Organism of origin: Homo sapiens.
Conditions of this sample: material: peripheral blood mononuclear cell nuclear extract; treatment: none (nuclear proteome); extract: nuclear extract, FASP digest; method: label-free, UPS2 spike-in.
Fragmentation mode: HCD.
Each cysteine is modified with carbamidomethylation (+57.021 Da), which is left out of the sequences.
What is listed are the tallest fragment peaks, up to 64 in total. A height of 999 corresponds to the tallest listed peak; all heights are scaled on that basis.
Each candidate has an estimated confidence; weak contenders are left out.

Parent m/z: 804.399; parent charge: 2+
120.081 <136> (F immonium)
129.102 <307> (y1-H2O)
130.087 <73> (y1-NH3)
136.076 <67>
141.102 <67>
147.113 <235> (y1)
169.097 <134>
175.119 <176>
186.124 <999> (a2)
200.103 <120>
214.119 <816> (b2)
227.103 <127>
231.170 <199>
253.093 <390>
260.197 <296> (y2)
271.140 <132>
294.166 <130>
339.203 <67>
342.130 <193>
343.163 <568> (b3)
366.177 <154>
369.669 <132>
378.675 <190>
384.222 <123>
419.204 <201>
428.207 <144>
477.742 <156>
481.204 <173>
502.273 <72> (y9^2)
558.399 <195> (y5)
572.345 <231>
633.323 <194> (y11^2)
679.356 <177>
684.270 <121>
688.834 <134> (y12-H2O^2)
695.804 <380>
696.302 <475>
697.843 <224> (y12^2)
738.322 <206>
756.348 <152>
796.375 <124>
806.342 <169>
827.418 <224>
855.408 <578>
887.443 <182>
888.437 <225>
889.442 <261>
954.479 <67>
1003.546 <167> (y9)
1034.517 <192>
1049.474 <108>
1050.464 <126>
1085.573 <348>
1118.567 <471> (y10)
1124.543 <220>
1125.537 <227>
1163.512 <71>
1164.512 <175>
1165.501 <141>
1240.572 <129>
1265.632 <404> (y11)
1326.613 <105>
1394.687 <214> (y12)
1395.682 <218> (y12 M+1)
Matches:
#1 NVEFDDSQDKAVLK, 99%
Modifications: none
Share of listed intensity explained: 40%
Cleavages seen: 7 of 13
Organism: Homo sapiens
Measured neutral mass: 1606.783 Da
Stretches of unproven order: N1-V2, D6-D9, K10-V12